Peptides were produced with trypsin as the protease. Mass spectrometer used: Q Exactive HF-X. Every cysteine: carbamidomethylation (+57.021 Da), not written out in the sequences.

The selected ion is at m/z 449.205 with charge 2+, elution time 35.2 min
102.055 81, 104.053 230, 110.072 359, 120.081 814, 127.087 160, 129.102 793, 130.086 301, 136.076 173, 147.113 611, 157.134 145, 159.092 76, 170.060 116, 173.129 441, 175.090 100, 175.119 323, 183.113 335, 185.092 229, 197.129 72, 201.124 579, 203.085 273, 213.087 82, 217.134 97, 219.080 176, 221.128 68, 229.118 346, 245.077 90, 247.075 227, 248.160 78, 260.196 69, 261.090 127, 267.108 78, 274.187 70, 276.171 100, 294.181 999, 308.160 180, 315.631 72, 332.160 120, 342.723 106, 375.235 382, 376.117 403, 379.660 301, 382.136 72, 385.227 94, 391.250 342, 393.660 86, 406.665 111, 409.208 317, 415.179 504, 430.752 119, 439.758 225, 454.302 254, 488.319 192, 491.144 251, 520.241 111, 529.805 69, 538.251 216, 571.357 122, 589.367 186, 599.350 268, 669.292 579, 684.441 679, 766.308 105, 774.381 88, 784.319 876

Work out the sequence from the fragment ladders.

The 2+ precursor at m/z 449.205 corresponds to a neutral mass of 896.395 Da.

y ions in order from the C-terminus, measured from water plus a proton (19.018):
y1 147.113: +128.095 = K
y2 294.181: +147.068 = F
y3 409.208: +115.027 = D
y4 538.251: +129.043 = E
y5 669.292: +131.041 = M
y6 784.319: +115.027 = D
Remaining mass between the last y ion and MH+: 113.08 = L/I

Match: LDMEDFK, calculated mass 896.395 Da. These steps cannot tell L from I.

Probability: 99%
Fragment matches: 147.113 is y1; 294.181 is y2; 409.208 is y3; 538.251 is y4; 669.292 is y5; 784.319 is y6; 229.118 is b2; 129.102 is y1-H2O; 130.086 is y1-NH3; 276.171 is y2-H2O; 520.241 is y4-H2O; 766.308 is y6-H2O; 201.124 is a2; 332.160 is a3; 376.117 is int(DME); 491.144 is int(DMED); 102.055 is Imm-E; 104.053 is Imm-M; 120.081 is Imm-F